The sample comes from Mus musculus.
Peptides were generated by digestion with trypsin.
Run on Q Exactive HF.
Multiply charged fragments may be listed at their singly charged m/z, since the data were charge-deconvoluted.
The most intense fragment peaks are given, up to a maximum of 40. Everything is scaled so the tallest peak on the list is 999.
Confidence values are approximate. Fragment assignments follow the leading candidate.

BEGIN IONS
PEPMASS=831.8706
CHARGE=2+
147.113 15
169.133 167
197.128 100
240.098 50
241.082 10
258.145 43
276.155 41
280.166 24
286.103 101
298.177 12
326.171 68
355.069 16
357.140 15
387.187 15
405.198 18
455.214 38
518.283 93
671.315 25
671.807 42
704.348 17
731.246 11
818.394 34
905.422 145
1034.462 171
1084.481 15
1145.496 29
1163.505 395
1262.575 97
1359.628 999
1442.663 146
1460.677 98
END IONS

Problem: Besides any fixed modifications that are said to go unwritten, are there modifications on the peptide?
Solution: No.

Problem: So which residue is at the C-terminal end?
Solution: K, that is, lysine.

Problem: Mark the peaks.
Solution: 147.113 (y1 +K), 276.155 (y2 +E), 405.198 (y3 +E), 518.283 (y4 +L), 704.348 (y6 +GE), 818.394 (y7 +N), 905.422 (y8 +S), 1034.462 (y9 +E), 1163.505 (y10 +E), 1262.575 (y11 +V), 1359.628 (y12 +P), 1460.677 (y13 +T), 258.145 (y2-H2O), 387.187 (y3-H2O), 1145.496 (y10-H2O), 671.315 (y12-H2O^2), 671.807 (y12-NH3^2), 1442.663 (y13-H2O), 286.103 (b3-H2O), 169.133 (internal PV-CO), 197.128 (internal PV), 280.166 (internal TPV-H2O), 298.177 (internal TPV), 326.171 (internal PVE), 455.214 (internal PVEE)

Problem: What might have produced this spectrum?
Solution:
* DSTPVEESNGELEEK 99%